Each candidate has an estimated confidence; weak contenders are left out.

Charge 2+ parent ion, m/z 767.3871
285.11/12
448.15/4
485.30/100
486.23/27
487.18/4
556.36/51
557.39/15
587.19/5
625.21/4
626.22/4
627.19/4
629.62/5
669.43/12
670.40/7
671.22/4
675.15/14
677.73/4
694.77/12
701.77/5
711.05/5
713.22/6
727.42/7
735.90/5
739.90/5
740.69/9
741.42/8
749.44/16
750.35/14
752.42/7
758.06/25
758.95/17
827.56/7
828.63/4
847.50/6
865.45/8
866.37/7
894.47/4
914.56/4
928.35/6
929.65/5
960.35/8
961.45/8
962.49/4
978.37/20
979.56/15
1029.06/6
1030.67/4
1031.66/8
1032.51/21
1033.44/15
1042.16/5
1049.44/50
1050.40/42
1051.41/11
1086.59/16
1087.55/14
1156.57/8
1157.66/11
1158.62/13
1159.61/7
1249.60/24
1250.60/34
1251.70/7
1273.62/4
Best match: NAVYGDSSALAPGGVR
Estimated confidence: 0.99
Modified residues: none
Molecular formula: C65H104N20O23
Intensity explained: 59%
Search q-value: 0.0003
Neutral mass: 1532.760 Da
Order taken from the database: N1-A2, G5-D6, S8-A9, P12-R16
Labelled peaks:
y5	485.30
y6	556.36
y7	669.43
y9	827.56
y10	914.56
y12	1086.59
y13	1249.60
y14++	675.15
b3	285.11
b4	448.15
b9	865.45
b10	978.37
b11	1049.44
b9-H2O	847.50
b10-H2O	960.35
b11-NH3	1032.51
y5 isotope	486.23
y6 isotope	557.39
y9 isotope	828.63
b10 isotope	979.56
b11-NH3 isotope	1033.44
b11 isotope	1050.40
y12 isotope	1087.55

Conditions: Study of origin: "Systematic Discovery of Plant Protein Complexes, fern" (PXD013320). Sample organism: Ceratopteris richardii. The sample: run type: fraction series; material: frond extract; extract: native extract, size exclusion chromatography. The sample was digested using trypsin. Instrument used: Orbitrap Fusion. Fragment masses are of low resolution, good to about 0.5 m/z.